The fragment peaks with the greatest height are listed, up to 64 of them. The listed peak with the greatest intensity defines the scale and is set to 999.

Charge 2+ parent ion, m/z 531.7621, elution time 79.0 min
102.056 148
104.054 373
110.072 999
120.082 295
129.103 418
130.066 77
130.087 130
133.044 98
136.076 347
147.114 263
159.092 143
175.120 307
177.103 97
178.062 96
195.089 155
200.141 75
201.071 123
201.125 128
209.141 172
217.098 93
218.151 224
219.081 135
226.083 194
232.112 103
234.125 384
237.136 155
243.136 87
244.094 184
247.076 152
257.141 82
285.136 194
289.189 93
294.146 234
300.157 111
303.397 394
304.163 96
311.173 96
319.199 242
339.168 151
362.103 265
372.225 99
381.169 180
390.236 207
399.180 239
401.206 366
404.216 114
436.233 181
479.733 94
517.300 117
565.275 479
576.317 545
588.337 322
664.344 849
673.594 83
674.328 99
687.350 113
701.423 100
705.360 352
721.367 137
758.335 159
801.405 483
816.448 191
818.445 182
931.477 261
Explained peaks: 147.114 y1 +K, 218.151 y2 +A, 289.189 y3 +A, 404.216 y4 +D, 517.300 y5 +L, 588.337 y6 +A, 701.423 y7 +I, 816.448 y8 +D, 931.477 y9 +D, 247.076 b2 +MD, 362.103 b3 +D, 129.103 y1-18, 130.087 y1-17, 200.141 y2-18, 201.125 y2-17, 219.081 a2, 300.157 int. DIA, 104.054 immonium M
Likeliest peptide: MDDIALDAAK (confidence 99%)
Modified residues: none | Theoretical neutral mass: 1061.5063 Da | Error: +3.1 ppm

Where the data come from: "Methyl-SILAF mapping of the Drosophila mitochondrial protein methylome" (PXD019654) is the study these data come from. Material from Drosophila melanogaster was analysed. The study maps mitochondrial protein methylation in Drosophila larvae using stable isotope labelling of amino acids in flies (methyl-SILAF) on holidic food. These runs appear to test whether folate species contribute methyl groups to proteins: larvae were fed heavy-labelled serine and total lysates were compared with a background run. Digestion protease: trypsin. MS/MS fragmentation: HCD.